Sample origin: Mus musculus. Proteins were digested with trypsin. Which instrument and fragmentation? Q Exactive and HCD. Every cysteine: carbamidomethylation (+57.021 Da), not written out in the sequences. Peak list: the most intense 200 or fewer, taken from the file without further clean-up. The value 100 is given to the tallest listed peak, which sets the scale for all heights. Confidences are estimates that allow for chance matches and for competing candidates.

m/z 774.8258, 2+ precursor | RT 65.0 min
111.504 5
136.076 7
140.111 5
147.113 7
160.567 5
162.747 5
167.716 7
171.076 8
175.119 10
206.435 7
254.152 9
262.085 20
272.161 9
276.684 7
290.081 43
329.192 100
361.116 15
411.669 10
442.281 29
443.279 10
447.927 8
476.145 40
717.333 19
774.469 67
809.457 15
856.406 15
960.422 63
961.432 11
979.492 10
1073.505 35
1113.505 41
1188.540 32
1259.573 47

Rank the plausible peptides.
CEADINECDIPGR
Chance of being right: 99%
Other possibilities: none

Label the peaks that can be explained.
175.119 (y(1)), 329.192 (y(3)), 442.281 (y(4)), 717.333 (y(6)), 960.422 (y(8)), 1073.505 (y(9)), 1188.540 (y(10)), 1259.573 (y(11)), 290.081 (b(2)), 361.116 (b(3)), 476.145 (b(4)), 262.085 (a(2)), 961.432 (y(8) iso1)

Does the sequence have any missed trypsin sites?
Zero.